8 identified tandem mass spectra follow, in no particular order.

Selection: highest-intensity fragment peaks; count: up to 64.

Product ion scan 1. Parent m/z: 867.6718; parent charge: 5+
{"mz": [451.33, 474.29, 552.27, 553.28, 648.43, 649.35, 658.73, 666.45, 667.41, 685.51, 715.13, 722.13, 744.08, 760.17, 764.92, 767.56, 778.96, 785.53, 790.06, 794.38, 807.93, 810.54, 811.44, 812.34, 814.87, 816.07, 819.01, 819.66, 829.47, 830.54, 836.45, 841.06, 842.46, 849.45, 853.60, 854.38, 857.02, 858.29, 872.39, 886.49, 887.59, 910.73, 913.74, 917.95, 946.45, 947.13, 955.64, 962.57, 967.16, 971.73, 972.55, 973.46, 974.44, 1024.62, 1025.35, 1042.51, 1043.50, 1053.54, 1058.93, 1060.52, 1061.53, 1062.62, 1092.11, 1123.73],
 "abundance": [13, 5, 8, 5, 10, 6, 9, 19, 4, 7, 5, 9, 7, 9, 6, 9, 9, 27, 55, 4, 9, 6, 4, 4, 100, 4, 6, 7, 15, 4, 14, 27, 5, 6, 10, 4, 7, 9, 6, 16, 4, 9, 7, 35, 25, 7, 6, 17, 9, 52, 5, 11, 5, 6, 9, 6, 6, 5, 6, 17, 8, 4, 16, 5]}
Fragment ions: 451.33: y1 | 552.27: y2 | 666.45: y3 | 829.47: y4 | 886.49: y5 | 973.46: y6 | 1060.52: y7 | 810.54: b5 | 474.29: b6²⁺ | 648.43: y3-H2O | 1042.51: y7-H2O | 667.41: y3 iso1 | 830.54: y4 iso1 | 887.59: y5 iso1 | 974.44: y6 iso1 | 1061.53: y7 iso1
Proposed peptides: {"[TMTpro]-LPHSAHPSGK[TMTpro]PPSAPASAPQNVFSTTVSSGYNTK[TMTpro] picked at isotope +2": "90%"}
Elemental formula: C174[13C]21H306N46[15N]6O58
Calculated mass: 4331.3120 Da
Protein: Partitioning defective 3 homolog (PARD3, Q8TEW0)

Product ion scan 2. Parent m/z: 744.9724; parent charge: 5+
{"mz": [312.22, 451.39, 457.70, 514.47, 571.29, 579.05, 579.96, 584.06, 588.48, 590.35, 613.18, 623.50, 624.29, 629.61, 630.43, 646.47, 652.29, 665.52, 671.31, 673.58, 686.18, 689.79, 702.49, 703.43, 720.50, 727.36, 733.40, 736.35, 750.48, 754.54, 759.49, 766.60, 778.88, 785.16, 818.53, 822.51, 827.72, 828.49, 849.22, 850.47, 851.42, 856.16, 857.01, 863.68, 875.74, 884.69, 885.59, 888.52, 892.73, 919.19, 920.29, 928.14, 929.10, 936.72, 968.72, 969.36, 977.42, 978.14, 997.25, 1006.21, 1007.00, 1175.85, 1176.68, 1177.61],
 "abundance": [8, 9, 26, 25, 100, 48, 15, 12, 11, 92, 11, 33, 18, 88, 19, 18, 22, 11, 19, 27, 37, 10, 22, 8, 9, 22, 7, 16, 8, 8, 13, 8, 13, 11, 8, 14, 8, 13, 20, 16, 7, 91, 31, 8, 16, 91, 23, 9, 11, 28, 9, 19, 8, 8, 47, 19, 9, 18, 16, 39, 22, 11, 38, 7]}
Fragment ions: 451.39: y1 | 588.48: y2 | 514.47: y7²⁺ | 579.05: y8²⁺ | 629.61: y9²⁺ | 686.18: y10²⁺ | 750.48: y11²⁺ | 856.16: y14²⁺ | 623.50: y16³⁺ | 652.29: y17³⁺ | 827.72: b14²⁺ | 928.14: b16²⁺ | 1006.21: b18²⁺ | 312.22: b3-H2O | 884.69: b15²⁺ or y15²⁺ | 968.72: b17-H2O²⁺ or y17-H2O²⁺
Proposed peptides: {"DTLPQSESHQEESWLSVGPGGEITELPASAHK[TMTpro]": "90%"}
Elemental formula: C155[13C]7H251N41[15N]2O57
Calculated mass: 3719.8240 Da
Protein: Transcription termination factor 1 (TTF1, Q15361)

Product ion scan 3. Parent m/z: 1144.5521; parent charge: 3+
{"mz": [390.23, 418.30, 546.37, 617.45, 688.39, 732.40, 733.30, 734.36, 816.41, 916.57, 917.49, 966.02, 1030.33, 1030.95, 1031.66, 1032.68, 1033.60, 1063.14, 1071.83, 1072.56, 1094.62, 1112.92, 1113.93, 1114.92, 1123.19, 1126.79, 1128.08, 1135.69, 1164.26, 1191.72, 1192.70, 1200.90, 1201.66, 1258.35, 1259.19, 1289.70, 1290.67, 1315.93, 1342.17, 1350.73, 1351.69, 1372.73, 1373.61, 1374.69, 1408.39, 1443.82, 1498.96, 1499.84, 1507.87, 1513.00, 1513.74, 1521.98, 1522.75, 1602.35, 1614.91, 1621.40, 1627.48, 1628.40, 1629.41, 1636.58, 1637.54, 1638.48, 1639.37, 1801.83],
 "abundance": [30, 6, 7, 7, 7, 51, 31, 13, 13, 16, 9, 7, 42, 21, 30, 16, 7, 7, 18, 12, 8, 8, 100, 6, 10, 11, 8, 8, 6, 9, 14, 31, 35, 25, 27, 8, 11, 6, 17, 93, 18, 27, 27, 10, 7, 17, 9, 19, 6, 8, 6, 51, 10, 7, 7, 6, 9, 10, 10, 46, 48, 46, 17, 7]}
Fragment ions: 390.23: y4 | 732.40: y8 | 1373.61: y15 | 1801.83: y19 | 1071.83: y23²⁺ | 1200.90: y25²⁺ | 1315.93: y27²⁺ | 1372.73: y28²⁺ | 1408.39: y29²⁺ | 1443.82: y30²⁺ | 1507.87: y31²⁺ | 418.30: b1 | 546.37: b2 | 617.45: b3 | 688.39: b4 | 916.57: b6 | 1031.66: b7 | 1289.70: b9 | 816.41: b13²⁺ | 1030.33: b17²⁺ | 1350.73: b24²⁺ | 1521.98: b28²⁺ | 1063.14: y23-H2O²⁺ | 733.30: y8 iso1 | 917.49: b6 iso1 | 1032.68: b7 iso1 | 1374.69: y15 iso1
Proposed peptides: {"[TMTpro]-LQAALDDEEAGGRPAMEPGN[Deamidated]GSLDLGGDSAGR": "85%"}
Elemental formula: C134[13C]7H228N40[15N]2O55S
Calculated mass: 3430.6231 Da
Protein: Heterogeneous nuclear ribonucleoprotein U (HNRNPU, Q00839)

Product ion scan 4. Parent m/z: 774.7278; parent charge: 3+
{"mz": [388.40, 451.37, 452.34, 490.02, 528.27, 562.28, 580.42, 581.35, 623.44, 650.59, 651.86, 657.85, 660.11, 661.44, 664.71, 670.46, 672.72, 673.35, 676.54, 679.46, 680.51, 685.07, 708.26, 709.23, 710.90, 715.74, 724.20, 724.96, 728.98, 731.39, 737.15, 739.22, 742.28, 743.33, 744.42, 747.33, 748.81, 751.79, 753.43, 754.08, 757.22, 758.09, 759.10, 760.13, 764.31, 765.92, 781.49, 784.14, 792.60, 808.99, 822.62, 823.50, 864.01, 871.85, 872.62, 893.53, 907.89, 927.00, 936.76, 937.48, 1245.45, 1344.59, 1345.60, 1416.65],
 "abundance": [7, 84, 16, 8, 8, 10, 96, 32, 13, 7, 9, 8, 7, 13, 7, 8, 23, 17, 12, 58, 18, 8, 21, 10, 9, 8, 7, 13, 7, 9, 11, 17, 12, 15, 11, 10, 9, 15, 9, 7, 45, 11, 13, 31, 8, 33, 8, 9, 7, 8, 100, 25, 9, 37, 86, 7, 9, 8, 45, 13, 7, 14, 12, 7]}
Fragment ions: 451.37: y1 | 580.42: y2 | 679.46: y3 | 490.02: y6²⁺ | 660.11: y9²⁺ | 1245.45: b11 | 623.44: b11²⁺ | 1344.59: b12 | 672.72: b12²⁺ | 708.26: b13²⁺ | 822.62: b15²⁺ | 871.85: b16²⁺ | 936.76: b17²⁺ | 562.28: y2-H2O | 661.44: y3-H2O | 742.28: b7-H2O | 743.33: b7-NH3 | 452.34: y1 iso1 | 581.35: y2 iso1 | 680.51: y3 iso1 | 1345.60: b12 iso1
Proposed peptides: {"SQESQEADEQLVAEVVEK[TMTpro]": "99%"}
Elemental formula: C91[13C]7H161N23[15N]2O39
Calculated mass: 2321.1559 Da
Protein: Transforming acidic coiled-coil-containing protein 1 (TACC1, O75410)

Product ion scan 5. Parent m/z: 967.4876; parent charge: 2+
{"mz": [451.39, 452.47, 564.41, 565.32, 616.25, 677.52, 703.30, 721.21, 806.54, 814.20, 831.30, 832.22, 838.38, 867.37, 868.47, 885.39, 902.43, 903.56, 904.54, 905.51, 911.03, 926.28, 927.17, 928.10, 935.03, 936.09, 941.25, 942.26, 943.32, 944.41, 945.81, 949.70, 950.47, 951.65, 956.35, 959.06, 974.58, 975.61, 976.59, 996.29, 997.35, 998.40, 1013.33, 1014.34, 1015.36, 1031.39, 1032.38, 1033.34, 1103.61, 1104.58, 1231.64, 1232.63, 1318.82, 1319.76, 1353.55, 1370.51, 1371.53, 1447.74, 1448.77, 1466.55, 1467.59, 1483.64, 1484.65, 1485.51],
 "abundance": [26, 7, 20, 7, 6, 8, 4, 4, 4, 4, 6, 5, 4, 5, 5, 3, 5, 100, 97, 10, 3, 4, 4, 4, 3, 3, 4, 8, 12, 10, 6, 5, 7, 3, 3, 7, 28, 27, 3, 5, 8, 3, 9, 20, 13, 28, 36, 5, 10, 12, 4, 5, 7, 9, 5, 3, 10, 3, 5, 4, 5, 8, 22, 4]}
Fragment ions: 451.39: y1 | 564.41: y2 | 677.52: y3 | 806.54: y4 | 903.56: y5 | 974.58: y6 | 1103.61: y7 | 1231.64: y8 | 1318.82: y9 | 1447.74: y10 | 616.25: b5 | 703.30: b6 | 831.30: b7 | 1031.39: b9 | 1370.51: b12 | 1483.64: b13 | 814.20: b7-NH3 | 942.26: b8-H2O | 943.32: b8-NH3 | 1013.33: b9-H2O | 1014.34: b9-NH3 | 1353.55: b12-NH3 | 1466.55: b13-NH3 | 452.47: y1 iso1 | 565.32: y2 iso1 | 1015.36: b9-NH3 iso1
Proposed peptides: {"NQDEESQEAPELLK[TMTpro]": "99%"}
Elemental formula: C75[13C]7H133N19[15N]2O32
Calculated mass: 1932.9601 Da
Protein: ATP-binding cassette sub-family F member 1 (ABCF1, Q8NE71)

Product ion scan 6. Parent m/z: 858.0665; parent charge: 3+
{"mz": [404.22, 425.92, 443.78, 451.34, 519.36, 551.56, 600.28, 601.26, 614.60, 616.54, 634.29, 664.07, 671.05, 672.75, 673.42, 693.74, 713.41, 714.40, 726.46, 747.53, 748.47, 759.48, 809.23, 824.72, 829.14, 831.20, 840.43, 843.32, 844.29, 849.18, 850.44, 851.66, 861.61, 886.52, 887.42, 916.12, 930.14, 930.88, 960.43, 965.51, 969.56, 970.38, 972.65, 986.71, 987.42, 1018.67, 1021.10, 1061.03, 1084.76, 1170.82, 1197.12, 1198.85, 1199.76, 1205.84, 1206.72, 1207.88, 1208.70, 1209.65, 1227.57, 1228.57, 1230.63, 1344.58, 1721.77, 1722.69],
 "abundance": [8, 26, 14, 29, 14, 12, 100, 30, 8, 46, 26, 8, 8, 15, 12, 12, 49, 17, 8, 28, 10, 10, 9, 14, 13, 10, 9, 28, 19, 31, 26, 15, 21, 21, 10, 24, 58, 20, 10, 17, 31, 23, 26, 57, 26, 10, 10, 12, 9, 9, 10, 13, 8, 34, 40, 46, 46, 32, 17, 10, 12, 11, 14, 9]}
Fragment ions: 451.34: y1 | 600.28: y2 | 713.41: y3 | 850.44: y4 | 425.92: y4²⁺ | 965.51: y5 | 1227.57: y7 | 671.05: y8²⁺ | 843.32: y11²⁺ | 969.56: y13²⁺ | 1084.76: y15²⁺ | 404.22: b1 | 519.36: b2 | 634.29: b3 | 886.52: b5 | 443.78: b5²⁺ | 616.54: b8²⁺ | 1344.58: b9 | 672.75: b9²⁺ | 747.53: b10²⁺ | 1721.77: b12 | 861.61: b12²⁺ | 930.14: b13²⁺ | 986.71: b14²⁺ | 1061.03: b15²⁺ | 726.46: y9-H2O²⁺ | 960.43: y13-H2O²⁺ | 601.26: y2 iso1 | 714.40: y3 iso1 | 887.42: b5 iso1 | 1228.57: y7 iso1 | 1722.69: b12 iso1
Proposed peptides: {"[TMTpro]-VDDHDSEEIC[Methylthio]LDHLC[Methylthio]K[TMTpro] picked at isotope +1": "99%"}
Elemental formula: C94[13C]14H173N23[15N]4O36S4
Calculated mass: 2570.1770 Da
Protein: Zinc finger CCCH-type antiviral protein 1 (ZC3HAV1, Q7Z2W4)

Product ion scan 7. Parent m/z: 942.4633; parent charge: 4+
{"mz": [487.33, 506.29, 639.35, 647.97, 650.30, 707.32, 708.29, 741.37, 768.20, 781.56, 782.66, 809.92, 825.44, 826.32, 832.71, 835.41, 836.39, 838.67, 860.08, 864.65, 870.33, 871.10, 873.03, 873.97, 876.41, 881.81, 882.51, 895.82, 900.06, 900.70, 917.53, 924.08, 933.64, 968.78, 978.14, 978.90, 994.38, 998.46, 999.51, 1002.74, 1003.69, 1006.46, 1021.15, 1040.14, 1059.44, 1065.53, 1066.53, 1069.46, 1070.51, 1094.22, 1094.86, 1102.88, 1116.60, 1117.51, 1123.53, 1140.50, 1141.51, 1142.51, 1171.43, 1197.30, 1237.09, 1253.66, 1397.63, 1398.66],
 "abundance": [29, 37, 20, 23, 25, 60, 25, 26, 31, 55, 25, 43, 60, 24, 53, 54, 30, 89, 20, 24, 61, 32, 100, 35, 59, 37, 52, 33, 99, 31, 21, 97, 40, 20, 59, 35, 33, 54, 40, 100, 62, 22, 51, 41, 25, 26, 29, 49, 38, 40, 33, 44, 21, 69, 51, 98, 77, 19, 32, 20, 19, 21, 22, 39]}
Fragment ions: 487.33: y4 | 650.30: y5 | 707.32: y6 | 835.41: y7 | 998.46: y8 | 1069.46: y9 | 1140.50: y10 | 1253.66: y11 | 1397.63: y13 | 860.08: y16²⁺ | 1002.74: y19²⁺ | 1059.44: y20²⁺ | 1102.88: y21²⁺ | 1171.43: y22²⁺ | 1237.09: y23²⁺ | 968.78: y27³⁺ | 1006.46: y28³⁺ | 1065.53: b7 | 647.97: b9²⁺ | 825.44: b12²⁺ | 1116.60: b18²⁺ | 876.41: b22³⁺ | 708.29: y6 iso1 | 836.39: y7 iso1 | 999.51: y8 iso1 | 1070.51: y9 iso1 | 1141.51: y10 iso1
Proposed peptides: {"[TMTpro]-TMVNISDQTMHSIPTSPSHGSIAAYQGYSPQR picked at isotope +1": "98%"}
Elemental formula: C155[13C]7H254N44[15N]2O53S2
Calculated mass: 3764.8211 Da
Protein: Pleckstrin homology domain-containing family A member 5 (PLEKHA5, Q9HAU0)

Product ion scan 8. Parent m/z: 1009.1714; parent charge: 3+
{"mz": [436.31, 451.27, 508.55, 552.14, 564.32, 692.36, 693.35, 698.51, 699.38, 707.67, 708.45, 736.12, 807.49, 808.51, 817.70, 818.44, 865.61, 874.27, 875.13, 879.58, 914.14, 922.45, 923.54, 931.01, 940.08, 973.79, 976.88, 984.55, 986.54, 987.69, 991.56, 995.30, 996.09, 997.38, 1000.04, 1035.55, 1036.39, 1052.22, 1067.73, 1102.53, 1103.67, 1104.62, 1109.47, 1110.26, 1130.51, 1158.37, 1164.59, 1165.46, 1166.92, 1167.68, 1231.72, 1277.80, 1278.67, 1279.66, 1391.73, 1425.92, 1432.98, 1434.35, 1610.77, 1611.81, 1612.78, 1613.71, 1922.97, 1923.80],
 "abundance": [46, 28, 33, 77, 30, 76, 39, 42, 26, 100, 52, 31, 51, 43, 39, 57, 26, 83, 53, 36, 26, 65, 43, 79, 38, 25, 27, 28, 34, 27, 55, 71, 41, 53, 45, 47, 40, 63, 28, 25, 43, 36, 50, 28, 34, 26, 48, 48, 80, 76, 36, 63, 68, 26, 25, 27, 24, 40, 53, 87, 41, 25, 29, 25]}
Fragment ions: 564.32: y5 | 692.36: y7 | 807.49: y8 | 922.45: y9 | 1035.55: y10 | 1164.59: y11 | 1277.80: y12 | 1610.77: y15 | 436.31: b1 | 508.55: b6²⁺ | 1102.53: b7 | 707.67: b10²⁺ | 736.12: b11²⁺ | 817.70: b12²⁺ | 874.27: b13²⁺ | 995.30: b15²⁺ | 1109.47: b17²⁺ | 1166.92: b18²⁺ | 693.35: y7 iso1 | 923.54: y9 iso1
Proposed peptides: {"[TMTpro]-MPPFTHSPVDGYILELDDGAGGQFR picked at isotope +2": "98%"}
Elemental formula: C130[13C]7H204N32[15N]2O41S
Calculated mass: 3022.4819 Da
Protein: Tripartite motif-containing protein 67 (TRIM67, Q6ZTA4)

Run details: Organism(s): Homo sapiens. Enzyme used for proteolysis: trypsin. MS/MS on Orbitrap Fusion Lumos, fragmentation by CID. Fragment masses are of low resolution, good to about 0.5 m/z.